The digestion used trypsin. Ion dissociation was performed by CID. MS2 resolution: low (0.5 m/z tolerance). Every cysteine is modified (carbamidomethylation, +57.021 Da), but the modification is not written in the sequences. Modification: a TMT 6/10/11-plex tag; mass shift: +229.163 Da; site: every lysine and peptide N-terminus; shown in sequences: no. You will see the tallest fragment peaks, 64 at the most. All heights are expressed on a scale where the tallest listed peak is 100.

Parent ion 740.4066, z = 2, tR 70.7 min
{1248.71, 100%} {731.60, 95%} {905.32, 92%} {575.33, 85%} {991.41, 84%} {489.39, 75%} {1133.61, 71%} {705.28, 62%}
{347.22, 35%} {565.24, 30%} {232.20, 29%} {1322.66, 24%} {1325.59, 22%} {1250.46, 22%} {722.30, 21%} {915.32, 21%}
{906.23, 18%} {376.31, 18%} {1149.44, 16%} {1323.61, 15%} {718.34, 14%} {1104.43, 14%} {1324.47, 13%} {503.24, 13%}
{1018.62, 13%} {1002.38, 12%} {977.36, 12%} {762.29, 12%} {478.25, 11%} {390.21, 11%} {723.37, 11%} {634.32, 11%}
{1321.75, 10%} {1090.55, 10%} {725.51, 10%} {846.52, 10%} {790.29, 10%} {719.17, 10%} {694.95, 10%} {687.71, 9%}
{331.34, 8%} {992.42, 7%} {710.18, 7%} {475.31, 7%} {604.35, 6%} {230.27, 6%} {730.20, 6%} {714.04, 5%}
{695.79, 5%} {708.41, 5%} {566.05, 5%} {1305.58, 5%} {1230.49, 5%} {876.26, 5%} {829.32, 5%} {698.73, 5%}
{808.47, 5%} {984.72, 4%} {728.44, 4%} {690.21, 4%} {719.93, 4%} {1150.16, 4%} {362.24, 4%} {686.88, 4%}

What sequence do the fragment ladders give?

Converting the precursor at m/z 740.4066 (2+) to neutral mass gives 1478.799 Da.

The y-ion series, read from the C-terminus, with a start of 19.018 (water plus a proton):
y1 376.31: +357.29 = K(+229.16)
y2 489.39: +113.08 = L/I
y3 604.35: +114.96 = D
y4 718.34: +113.99 = N
y5 846.52: +128.18 = Q
y6 977.36: +130.84 = M
y7 1090.55: +113.19 = L/I
Taking the last y ion from MH+ leaves 389.26 = C(+57.02) with the terminal +229.16

From the N-terminus, the b series, with one proton (1.007) as its origin:
b1 390.21: +389.20 = C(+57.02) with the terminal +229.16
b2 503.24: +113.03 = L/I
b3 634.32: +131.08 = M
b4 762.29: +127.97 = Q
b5 876.26: +113.97 = N
b6 991.41: +115.15 = D
b7 1104.43: +113.02 = L/I
Subtract the last b ion from the whole peptide (MH+, less water): 357.37 = K(+229.16)

The spectrum matches CLMQNDLK, whose calculated mass is 1478.799 Da. The masses do not tell L from I, so that choice is not read from the ladders.

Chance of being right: 0.99
Annotation: a1 362.24, y1 376.31, b1 390.21, a2 475.31, y2 489.39, b2 503.24, y3 604.35, b3 634.32, y4 718.34, p-H2O 2+ 731.60, b4 762.29, y5-NH3 829.32, y5 846.52, b5 876.26, y6 977.36, b6 991.41, b6 isotope 992.42, y7 1090.55, b7 1104.43